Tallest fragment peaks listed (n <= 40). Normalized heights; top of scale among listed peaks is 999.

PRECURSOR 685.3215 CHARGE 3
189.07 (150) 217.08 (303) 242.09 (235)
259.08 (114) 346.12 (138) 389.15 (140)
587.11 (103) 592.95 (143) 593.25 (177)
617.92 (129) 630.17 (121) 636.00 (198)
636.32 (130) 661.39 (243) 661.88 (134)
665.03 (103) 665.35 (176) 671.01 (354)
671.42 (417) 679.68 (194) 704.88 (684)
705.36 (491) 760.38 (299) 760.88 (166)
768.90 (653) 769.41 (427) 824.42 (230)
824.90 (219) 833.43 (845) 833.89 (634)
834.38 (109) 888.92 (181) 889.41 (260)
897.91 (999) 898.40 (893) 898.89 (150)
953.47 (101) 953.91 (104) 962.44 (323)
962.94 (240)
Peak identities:
| m/z | ion |
|---|---|
| 705.36 | y_6 |
| 833.43 | y_7 |
| 617.92 | y_11++ |
| 661.39 | y_12++ |
| 704.88 | y_13++ |
| 768.90 | y_14++ |
| 833.89 | y_15++ |
| 897.91 | y_16++ |
| 962.44 | y_17++ |
| 389.15 | b_3 |
| 953.47 | y_17-H2O++ |
| 242.09 | b_2-H2O |
| 679.68 | precursor-H2O+++ |
Proposed peptides:
#1 [Carbamyl]-SEEEQSSSSVKKDETNVK, 85%
Formula: C81H136N24O38
Theoretical neutral mass: 2052.9447 Da
Precursor error: -1.0 ppm
Explained intensity: 48%
Backbone bonds with an ion: 9 of 17
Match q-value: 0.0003
Protein: Heterogeneous nuclear ribonucleoproteins C1/C2 (HNRNPC, P07910)
Measured neutral mass: 2052.943 Da

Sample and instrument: Organism of origin: Homo sapiens. Digested with trypsin. MS instrument: Orbitrap Fusion Lumos | fragmentation: HCD. MS2 resolution: low (0.5 m/z tolerance).